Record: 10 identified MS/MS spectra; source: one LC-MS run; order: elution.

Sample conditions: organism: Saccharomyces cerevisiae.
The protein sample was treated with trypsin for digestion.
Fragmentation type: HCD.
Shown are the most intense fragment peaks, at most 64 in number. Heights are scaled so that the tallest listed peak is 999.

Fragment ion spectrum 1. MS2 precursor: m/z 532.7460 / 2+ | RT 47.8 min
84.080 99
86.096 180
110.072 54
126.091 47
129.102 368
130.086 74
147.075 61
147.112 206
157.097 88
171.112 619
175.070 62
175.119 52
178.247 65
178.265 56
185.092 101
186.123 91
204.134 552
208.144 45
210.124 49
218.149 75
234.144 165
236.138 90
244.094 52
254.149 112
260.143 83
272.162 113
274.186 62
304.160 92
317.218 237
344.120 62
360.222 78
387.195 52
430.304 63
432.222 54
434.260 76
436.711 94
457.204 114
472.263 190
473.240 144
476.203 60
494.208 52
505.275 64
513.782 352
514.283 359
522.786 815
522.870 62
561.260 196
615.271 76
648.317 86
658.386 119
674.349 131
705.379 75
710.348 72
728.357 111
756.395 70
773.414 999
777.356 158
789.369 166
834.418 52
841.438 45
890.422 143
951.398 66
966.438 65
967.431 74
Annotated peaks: y1 +R (175.119), y2 +E (304.160), y3 +Q (432.222), y4 +E (561.260), y5 +L (674.349), y6 +D (789.369), y7 +T (890.422), b2 +SS (175.070), y7-H2O++ (436.711), a2 (147.075), immonium L/I (86.096)
Proposed peptide: SSTDLEQER
Assignment confidence: fairly high, 90%
Not ruled out: none
Modified residues: none

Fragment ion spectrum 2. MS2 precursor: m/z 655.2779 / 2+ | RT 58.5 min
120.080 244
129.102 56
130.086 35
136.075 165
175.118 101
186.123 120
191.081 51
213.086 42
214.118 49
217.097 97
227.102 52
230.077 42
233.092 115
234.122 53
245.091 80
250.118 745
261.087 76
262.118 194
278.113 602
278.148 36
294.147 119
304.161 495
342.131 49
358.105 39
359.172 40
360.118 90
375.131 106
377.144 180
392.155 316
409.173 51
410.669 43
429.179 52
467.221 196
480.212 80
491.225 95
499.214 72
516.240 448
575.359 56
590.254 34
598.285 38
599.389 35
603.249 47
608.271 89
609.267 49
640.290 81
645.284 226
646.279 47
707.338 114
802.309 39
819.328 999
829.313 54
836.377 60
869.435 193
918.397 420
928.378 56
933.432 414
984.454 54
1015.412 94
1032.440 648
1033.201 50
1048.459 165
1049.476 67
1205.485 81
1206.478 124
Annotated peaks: y1 +R (175.118), y2 +E (304.161), y4 +PD (516.240), y5 +E (645.284), y6 +C[+71.0371] (819.328), y7 +V (918.397), y8 +N (1032.440), b2 +NY (278.113), b3 +N (392.155), b4 +V (491.225), y4-NH3 (499.214), y6-NH3 (802.309), y8-NH3 (1015.412), b2-NH3 (261.087), b3-NH3 (375.131), a2 (250.118), int. NV-CO (186.123), int. PD (213.086), int. NV (214.118), int. EP (227.102), int. EPD (342.131), immonium Y (136.075)
Proposed peptide: NYNVC[+71.0371]EPDER
Assignment confidence: fairly high, 90%
Not ruled out: none

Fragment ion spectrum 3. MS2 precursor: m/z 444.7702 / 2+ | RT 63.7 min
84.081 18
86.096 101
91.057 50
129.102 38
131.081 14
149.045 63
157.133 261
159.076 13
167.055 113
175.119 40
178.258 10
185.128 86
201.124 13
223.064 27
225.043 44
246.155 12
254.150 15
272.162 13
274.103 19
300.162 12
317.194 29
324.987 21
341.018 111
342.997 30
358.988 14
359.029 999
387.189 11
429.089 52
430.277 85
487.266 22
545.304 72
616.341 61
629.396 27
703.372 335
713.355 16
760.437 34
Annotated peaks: y1 +R (175.119), y5 (629.396), y6 +M (760.437), immonium K-NH3 (84.081), immonium L/I (86.096)
Proposed peptide: KMVEILR
Assignment confidence: fairly high, 90%
Not ruled out: none
Modified residues: none

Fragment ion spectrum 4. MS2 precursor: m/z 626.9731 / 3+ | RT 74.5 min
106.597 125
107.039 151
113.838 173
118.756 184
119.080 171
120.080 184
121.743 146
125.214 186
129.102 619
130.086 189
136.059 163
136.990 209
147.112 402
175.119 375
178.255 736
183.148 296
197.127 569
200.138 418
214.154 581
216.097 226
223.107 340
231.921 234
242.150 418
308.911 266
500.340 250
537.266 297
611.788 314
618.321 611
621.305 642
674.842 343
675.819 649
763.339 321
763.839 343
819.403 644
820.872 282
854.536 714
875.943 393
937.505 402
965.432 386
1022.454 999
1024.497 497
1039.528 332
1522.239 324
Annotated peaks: y1 +R (175.119), y5 (618.321), y8 +TMD (965.432), y9 +G (1022.454), y11++ +SI (611.788), y13++ +GA (675.819), b2 +QL (242.150), a2 (214.154), prec-NH3+++ (621.305), int. GAS (216.097)
Proposed peptide: QLLC[+71.0371]GASIGTMDADKER
Assignment confidence: fairly high, 90%
Not ruled out: none

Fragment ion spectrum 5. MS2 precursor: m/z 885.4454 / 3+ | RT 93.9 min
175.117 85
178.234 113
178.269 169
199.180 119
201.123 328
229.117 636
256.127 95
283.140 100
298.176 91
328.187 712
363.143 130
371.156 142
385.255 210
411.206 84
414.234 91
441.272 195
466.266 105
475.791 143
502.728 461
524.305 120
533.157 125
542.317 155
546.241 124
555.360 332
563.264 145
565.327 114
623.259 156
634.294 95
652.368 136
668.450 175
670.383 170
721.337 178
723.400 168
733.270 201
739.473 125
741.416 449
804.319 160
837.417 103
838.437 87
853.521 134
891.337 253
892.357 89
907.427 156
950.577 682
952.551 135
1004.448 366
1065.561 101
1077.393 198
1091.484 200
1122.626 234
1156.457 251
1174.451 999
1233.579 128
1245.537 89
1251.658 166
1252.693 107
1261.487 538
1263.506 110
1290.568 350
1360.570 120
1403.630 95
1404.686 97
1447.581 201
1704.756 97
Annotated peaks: y1 +R (175.117), y3 +PI (385.255), y5 +GL (555.360), y6 +L (668.450), y7 +A (739.473), y8 +N (853.521), y9 +P (950.577), y9++ (475.791), y11 +GD (1122.626), y12 +E (1251.658), b8 (907.427), b11 +YYG (1290.568), b15 (1704.756), y10-H2O++ (524.305), a2 (199.180), int. PNA (283.140)
Proposed peptide: LIENADHNYYGIEGDPNALGLPIR
Assignment confidence: fairly high, 90%
Not ruled out: none
Modified residues: none

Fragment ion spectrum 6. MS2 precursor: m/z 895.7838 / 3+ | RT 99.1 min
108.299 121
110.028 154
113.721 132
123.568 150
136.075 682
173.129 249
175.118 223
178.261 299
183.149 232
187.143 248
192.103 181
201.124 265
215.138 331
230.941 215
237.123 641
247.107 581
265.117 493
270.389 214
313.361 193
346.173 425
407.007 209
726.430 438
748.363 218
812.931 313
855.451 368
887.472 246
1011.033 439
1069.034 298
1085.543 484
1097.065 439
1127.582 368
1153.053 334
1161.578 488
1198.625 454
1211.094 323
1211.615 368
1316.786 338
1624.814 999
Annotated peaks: y1 +R (175.118), y7 (855.451), y9 +TE (1085.543), y10 +L (1198.625), y14 (1624.814), y14++ (812.931), y19++ (1097.065), y20++ +E (1161.578), y21++ +V (1211.094), b2 +YT (265.117), y20-NH3++ (1153.053), b2-H2O (247.107), b3-H2O (346.173), a2 (237.123), int. TV-CO (173.129), int. LT-CO (187.143), int. TV (201.124), int. LT (215.138), immonium Y (136.075)
Proposed peptide: YTVEGVQFHPESILTEEGHLMIR
Assignment confidence: fairly high, 90%
Not ruled out: none
Modified residues: none

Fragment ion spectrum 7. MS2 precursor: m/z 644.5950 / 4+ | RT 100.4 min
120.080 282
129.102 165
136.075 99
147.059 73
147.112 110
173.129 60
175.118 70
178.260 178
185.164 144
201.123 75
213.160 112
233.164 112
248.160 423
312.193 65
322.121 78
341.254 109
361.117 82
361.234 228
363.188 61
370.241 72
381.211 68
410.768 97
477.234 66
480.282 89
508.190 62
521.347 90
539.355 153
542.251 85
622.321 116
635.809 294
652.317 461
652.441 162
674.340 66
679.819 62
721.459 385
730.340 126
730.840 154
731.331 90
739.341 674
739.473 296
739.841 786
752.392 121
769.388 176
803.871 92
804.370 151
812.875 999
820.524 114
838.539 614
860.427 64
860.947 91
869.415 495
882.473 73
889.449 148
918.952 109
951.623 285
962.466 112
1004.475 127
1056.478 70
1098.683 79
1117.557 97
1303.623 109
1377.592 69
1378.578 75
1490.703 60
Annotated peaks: y1 +K (147.112), y2 +T (248.160), y3 +D (363.188), y4 +N (477.234), y6 +FK (752.392), y7 +H (889.449), y8 +D (1004.475), y9 +I (1117.557), y11 +GE (1303.623), y11++ (652.317), y12++ +C[+71.0371] (739.341), y13++ +F (812.875), y13+++ (542.251), y14++ +L (869.415), y15++ +V (918.952), y16++ +S (962.466), b3 +KVL (341.254), b5 +PT (539.355), b6 +L (652.441), b7 +S (739.473), b7++ (370.241), b8 +V (838.539), b9 +L (951.623), b10 +F (1098.683), y1-H2O (129.102), y12-H2O++ (730.340), y13-H2O++ (803.871), y13-NH3++ (804.370), b5-H2O (521.347), b7-H2O (721.459), b7-H2O++ (361.234), b8-H2O (820.524), b8-H2O++ (410.768), int. LS-CO (173.129), int. VL-CO (185.164), int. LS (201.123), int. VL (213.160), int. LPT (312.193), int. FC[+71.0371] (322.121), int. C[+71.0371]GE (361.117), immonium F (120.080), y12-H2O++ iso1 (730.840), y12++ iso1 (739.841)
Proposed peptide: KVLPTLSVLFC[+71.0371]GEIDHFKNDTK
Assignment confidence: fairly high, 90%
Not ruled out: none

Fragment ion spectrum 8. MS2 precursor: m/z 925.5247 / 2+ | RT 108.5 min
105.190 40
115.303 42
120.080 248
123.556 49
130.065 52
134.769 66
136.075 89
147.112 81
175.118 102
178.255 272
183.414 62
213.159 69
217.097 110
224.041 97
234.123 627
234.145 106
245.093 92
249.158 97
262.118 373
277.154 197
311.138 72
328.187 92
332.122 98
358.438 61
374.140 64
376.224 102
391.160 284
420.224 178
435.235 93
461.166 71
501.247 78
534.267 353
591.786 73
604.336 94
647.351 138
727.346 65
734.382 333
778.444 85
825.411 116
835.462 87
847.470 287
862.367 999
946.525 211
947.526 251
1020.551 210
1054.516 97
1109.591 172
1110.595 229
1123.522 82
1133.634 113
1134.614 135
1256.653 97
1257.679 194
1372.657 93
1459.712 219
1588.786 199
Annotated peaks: y1 +K (147.112), y7 (778.444), y8 +G (835.462), y10 +GQ (1020.551), y11 +L (1133.634), b2 +YL (277.154), b3 +V (376.224), b5 +LD (604.336), a2 (249.158), immonium F (120.080), immonium Y (136.075)
Proposed peptide: YLVLDILGQGTFGQVVK
Assignment confidence: high, 99%
Not ruled out: none
Modified residues: none
Likely interfering peptide: NFESDFYVLSINWSK, charge 2, m/z 924.94; its peaks: y2 (234.145), b2 (262.118), b3 (391.160), y3 (420.224), y4 (534.267), y5 (647.351), y6 (734.382), y7 (847.470)

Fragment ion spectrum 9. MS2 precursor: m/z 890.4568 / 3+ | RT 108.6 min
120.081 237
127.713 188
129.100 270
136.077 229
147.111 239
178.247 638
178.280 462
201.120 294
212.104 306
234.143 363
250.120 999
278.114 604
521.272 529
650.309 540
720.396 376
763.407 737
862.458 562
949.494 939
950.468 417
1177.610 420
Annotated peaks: y1 +K (147.111), y2 +S (234.143), y4 +C[+71.0371]I (521.272), y5 +E (650.309), y6 +L (763.407), y7 +V (862.458), y8 +S (949.494), y10 +DL (1177.610), b2 +NY (278.114), y1-H2O (129.100), a2 (250.120), int. SI (201.120), immonium Y (136.077)
Proposed peptide: NYLDDSKLEITSIDLSVLEC[+71.0371]ISK
Assignment confidence: fairly high, 90%
Not ruled out: none

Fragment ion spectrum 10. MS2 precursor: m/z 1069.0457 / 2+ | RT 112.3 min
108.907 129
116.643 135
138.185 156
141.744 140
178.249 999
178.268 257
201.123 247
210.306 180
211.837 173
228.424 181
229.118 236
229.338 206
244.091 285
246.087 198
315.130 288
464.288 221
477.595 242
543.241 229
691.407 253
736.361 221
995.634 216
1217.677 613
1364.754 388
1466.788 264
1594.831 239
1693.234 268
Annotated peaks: y4 (464.288), y6 +NL (691.407), y11 (1217.677), y12 +F (1364.754), y14 +ET (1594.831), b2 +DI (229.118), b5 +DQA (543.241), a2 (201.123), int. DQA (315.130)
Proposed peptide: DIDQAETFGQDLLNLGFLK
Assignment confidence: fairly high, 90%
Not ruled out: none
Modified residues: none